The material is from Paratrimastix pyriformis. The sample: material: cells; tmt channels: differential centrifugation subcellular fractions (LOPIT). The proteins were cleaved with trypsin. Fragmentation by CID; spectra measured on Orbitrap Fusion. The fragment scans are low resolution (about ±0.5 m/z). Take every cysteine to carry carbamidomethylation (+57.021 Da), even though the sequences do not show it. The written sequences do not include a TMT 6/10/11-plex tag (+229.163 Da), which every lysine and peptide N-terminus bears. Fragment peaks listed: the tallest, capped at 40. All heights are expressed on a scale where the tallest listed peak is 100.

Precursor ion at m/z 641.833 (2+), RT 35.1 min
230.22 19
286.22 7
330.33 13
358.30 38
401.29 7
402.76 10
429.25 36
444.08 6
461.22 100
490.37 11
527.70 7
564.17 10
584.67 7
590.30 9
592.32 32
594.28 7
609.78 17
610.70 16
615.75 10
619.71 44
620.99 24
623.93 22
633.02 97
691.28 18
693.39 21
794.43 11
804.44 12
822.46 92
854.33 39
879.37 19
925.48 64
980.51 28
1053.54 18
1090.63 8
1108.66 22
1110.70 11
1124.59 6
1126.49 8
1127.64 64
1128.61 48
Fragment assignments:
461.22	y4
590.30	y5
691.28	y6
854.33	y7
925.48	y8
358.30	b1
429.25	b2
592.32	b3
693.39	b4
822.46	b5
879.37	b6
980.51	b7
1108.66	b8
286.22	y2-NH3
444.08	y4-NH3
804.44	b5-H2O
1090.63	b8-H2O
330.33	a1
401.29	a2
794.43	a5
633.02	p-H2O++
Likeliest peptide: QAYTEGTQR, firm
Mods: only the fixed ones
Molecular formula: C51[13C]4H88N15[15N]O19
Share of listed intensity explained: 65%
Order not shown by the fragments: none